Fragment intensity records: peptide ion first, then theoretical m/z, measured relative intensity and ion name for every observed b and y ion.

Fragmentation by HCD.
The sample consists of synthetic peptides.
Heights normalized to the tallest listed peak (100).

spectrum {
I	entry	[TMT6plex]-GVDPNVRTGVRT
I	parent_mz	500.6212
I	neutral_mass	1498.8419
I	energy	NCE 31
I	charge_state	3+
	386.260(1) [b2+]
	432.257(1) [y4+]
	500.288(100) [y9++]
	501.287(70) [b3+]
	533.304(2) [y5+]
	612.849(2) [b10++]
	712.383(2) [b5+]
}

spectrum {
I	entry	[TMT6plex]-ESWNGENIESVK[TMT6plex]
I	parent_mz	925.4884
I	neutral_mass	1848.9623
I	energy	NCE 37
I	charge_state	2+
	359.213(70) [b1+]
	376.276(100) [y1+]
	446.245(61) [b2+]
	475.344(29) [y2+]
	562.376(65) [y3+]
	632.324(26) [b3+]
	691.419(41) [y4+]
	746.367(34) [b4+]
	803.389(17) [b5+]
	804.503(14) [y5+]
	918.546(20) [y6+]
	932.431(32) [b6+]
	1046.474(49) [b7+]
	1104.610(18) [y8+]
	1159.558(15) [b8+]
	1218.653(12) [y9+]
	1288.601(19) [b9+]
	1375.633(11) [b10+]
	1404.732(5) [y10+]
	1474.701(7) [b11+]
	1491.764(9) [y11+]
}

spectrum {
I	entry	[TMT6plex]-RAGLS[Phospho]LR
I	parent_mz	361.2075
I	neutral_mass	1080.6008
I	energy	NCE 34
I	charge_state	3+
	175.119(100) [y1+]
	193.639(44) [b1++]
	229.158(4) [b2++]
	257.669(33) [b3++]
	288.203(47) [y2+]
	314.211(34) [b4++]
	457.308(3) [b2+]
	514.330(6) [b3+]
	627.414(3) [b4+]
}

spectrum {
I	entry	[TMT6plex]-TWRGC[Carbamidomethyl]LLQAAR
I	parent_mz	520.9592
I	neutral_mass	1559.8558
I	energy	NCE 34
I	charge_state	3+
	175.119(100) [y1+]
	246.156(4) [y2+]
	317.193(25) [y3+]
	331.218(11) [b1+]
	337.203(33) [b3++]
	365.714(10) [b4++]
	445.252(58) [y4+]
	445.729(9) [b5++]
	502.271(35) [b6++]
	517.297(11) [b2+]
	558.336(57) [y5+]
	558.813(49) [b7++]
	615.830(8) [y10++]
	622.842(99) [b8++]
	658.361(89) [b9++]
	671.420(21) [y6+]
	693.879(72) [b10++]
	831.451(7) [y7+]
	888.472(21) [y8+]
}

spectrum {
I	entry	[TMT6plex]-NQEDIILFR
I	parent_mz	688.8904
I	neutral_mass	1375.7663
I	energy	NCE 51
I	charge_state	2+
	175.119(45) [y1+]
	322.187(8) [y2+]
	344.213(26) [b1+]
	435.271(5) [y3+]
	472.272(18) [b2+]
	548.355(3) [y4+]
	601.314(14) [b3+]
	661.440(9) [y5+]
	716.341(100) [b4+]
	776.466(2) [y6+]
	829.425(6) [b5+]
}